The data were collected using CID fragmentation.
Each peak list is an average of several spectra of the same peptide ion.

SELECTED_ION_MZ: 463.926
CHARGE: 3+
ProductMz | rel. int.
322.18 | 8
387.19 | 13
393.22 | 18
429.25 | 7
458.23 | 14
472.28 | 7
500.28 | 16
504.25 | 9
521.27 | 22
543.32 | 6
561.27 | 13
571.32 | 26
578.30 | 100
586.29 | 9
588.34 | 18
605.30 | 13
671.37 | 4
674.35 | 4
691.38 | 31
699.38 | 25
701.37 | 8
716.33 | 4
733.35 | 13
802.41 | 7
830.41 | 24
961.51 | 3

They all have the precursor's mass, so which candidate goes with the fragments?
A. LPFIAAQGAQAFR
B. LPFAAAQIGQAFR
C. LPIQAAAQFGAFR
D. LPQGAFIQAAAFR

B

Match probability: 0.99
What each peak is: 322.18 -> y(2), 387.19 -> int(PFAA), 393.22 -> y(3), 429.25 -> b(4), 458.23 -> int(PFAAA), 472.28 -> a(5), 500.28 -> b(5), 504.25 -> y(4)-NH3, 521.27 -> y(4), 543.32 -> a(6), 561.27 -> y(5)-NH3, 571.32 -> b(6), 578.30 -> y(5), 586.29 -> int(PFAAAQ), 671.37 -> a(7), 674.35 -> y(6)-NH3, 691.38 -> y(6), 699.38 -> b(7), 802.41 -> y(7)-NH3, 961.51 -> y(9)